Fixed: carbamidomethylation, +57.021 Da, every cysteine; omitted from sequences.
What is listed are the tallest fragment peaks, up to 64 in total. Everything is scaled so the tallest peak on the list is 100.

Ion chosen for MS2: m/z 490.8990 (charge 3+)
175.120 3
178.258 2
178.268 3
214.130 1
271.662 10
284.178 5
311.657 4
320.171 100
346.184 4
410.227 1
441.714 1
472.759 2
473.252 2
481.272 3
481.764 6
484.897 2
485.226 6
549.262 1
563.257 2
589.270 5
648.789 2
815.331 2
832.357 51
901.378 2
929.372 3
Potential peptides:
1) NRRPN[+0.9840]GGEGGEGNR (90%)
Molecular formula: C55H91N25O23
Monoisotopic mass: 1469.6720 Da
Precursor error: +2.2 ppm
Bond coverage: 5 of 13
Source protein: ATP-dependent DNA helicase protein (mgpS, Q2K320)
Location: 940-953
Neutral mass: 1469.675 Da
Ion assignments: 320.171 is b5^2; 832.357 is y9; 485.226 is parent-NH3^3; 589.270 is y6; 311.657 is b5-NH3^2; 346.184 is y3; 175.120 is y1; 929.372 is y10-H2O; 563.257 is b11^2; 815.331 is y9-NH3; 484.897 is parent-H2O^3; 648.789 is b13^2; 441.714 is b8^2; 214.130 is b3^2; 410.227 is b3-NH3

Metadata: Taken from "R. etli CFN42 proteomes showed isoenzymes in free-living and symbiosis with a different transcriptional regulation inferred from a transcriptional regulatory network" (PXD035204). Source organism: Rhizobium etli CFN 42. Recorded for this sample: strain: CFN42; material: free-living cells; setting: free-living culture; time: 6 h growth; medium: minimal medium with ammonium chloride and succinate. Digestion enzyme: trypsin. Fragmentation: HCD; instrument: LTQ.